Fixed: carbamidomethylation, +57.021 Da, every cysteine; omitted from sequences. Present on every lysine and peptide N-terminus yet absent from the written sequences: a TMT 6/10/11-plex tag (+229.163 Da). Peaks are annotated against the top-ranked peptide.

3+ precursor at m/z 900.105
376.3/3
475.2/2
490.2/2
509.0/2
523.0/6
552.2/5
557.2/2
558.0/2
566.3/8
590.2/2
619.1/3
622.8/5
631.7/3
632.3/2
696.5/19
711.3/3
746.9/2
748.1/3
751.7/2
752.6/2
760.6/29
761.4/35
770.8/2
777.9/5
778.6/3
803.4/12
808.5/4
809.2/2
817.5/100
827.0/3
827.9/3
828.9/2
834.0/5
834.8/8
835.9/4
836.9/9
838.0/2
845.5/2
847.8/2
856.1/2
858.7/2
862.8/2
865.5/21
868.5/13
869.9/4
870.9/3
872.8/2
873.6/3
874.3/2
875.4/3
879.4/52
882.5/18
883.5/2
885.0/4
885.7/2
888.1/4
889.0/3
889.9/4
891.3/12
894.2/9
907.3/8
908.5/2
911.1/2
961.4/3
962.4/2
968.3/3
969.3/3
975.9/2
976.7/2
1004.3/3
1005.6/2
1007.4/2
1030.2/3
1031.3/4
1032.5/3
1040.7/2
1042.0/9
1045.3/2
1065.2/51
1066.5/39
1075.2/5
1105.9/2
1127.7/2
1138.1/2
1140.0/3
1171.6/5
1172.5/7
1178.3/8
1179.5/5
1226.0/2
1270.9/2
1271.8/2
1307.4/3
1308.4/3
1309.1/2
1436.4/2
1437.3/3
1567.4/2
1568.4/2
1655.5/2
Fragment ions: 619.1 [y5], 748.1 [y6 +E], 968.3 [y8 +GY], 1065.2 [y9 +P], 1307.4 [y11 +EL], 827.9 [y14 2+ +SME], 711.3 [b4], 907.3 [b6 +PV], 566.3 [b8 2+ +HS], 631.7 [b9 2+ +M], 696.5 [b10 2+ +E], 760.6 [b11 2+ +E], 817.5 [b12 2+ +L], 865.5 [b13 2+ +P], 879.4 [a6], 908.5 [b6 iso1], 1308.4 [y11 iso1]
Interpretation: NYFGPVHSMEELPGYEETLTR (prob. 99%)
Elemental formula: C118[13C]4H181N28[15N]O38S
Theoretical neutral mass: 2697.2948 Da
Bond coverage: 11 of 20
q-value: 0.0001
Neutral mass: 2697.293 Da

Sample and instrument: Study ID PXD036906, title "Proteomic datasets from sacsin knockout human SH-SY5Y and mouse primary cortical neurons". This sample is of Mus musculus origin. The enzyme used for digestion was trypsin. Frag. method: CID. Fragment m/z values are accurate only to about 0.5.